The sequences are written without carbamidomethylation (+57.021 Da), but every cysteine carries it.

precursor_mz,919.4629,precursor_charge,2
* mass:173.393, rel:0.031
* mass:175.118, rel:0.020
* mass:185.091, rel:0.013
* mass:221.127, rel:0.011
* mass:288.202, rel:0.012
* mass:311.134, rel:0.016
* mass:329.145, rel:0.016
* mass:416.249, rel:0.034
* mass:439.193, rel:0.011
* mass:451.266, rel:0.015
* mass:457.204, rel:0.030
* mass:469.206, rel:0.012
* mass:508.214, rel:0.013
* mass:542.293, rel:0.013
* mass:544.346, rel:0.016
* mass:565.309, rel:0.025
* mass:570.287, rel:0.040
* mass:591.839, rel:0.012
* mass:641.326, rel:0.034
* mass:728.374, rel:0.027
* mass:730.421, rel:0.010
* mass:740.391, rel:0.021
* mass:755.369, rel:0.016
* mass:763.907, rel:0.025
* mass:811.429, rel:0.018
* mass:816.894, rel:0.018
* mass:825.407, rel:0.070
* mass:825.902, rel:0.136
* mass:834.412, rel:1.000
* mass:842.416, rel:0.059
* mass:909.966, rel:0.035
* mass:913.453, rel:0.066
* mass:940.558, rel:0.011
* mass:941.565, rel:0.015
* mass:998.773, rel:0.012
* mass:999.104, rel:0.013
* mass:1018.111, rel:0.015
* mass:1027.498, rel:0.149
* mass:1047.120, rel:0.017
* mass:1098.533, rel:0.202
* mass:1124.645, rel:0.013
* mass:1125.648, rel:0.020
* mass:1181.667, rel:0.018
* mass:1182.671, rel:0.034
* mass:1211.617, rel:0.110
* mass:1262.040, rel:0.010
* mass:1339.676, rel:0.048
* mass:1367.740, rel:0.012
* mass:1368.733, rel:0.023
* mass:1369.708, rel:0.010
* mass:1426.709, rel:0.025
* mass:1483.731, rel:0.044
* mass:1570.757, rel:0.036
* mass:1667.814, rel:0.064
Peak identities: 175.12 [y1 +R] | 288.20 [y2 +I] | 451.27 [y3 +Y] | 565.31 [y4 +N] | 728.37 [y5 +Y] | 842.42 [y6 +N] | 913.45 [y7 +A] | 1027.50 [y8 +N] | 1098.53 [y9 +A] | 1211.62 [y10 +L] | 1339.68 [y11 +Q] | 1426.71 [y12 +S] | 1483.73 [y13 +G] | 1570.76 [y14 +S] | 1667.81 [y15 +P] | 834.41 [y15++] | 740.39 [b8] | 811.43 [b9 +A] | 825.41 [y15-H2O++] | 825.90 [y15-NH3++] | 185.09 [internal PS] | 329.15 [internal PSGS] | 457.20 [internal PSGSQ] | 570.29 [internal PSGSQL]
Possible sequences: {"AVPSGSQLANANYNYIR": "very high, 99%"}
Theoretical neutral mass: 1836.9119 Da
Share of listed intensity explained: 81%
Bonds covered: 15 of 16
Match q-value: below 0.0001
Protein match: Uncharacterized protein (FEAC_18960, A0A0D8FVY4)
Protein positions: 599-615
Species: Ferrimicrobium acidiphilum
Precursor neutral mass: 1836.911 Da
Termini: one end was not made by the enzyme
Order not shown by the fragments: A1-V2

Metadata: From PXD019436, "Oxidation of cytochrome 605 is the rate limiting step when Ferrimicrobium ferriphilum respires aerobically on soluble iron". This one is from Ferrimicrobium acidiphilum DSM 19497. Recorded for this sample: run type: fraction series; strain: DSM 19497; material: cells; fraction: basic reverse phase fraction 09. The protein sample was treated with trypsin for digestion. Acquired on Orbitrap Fusion with HCD.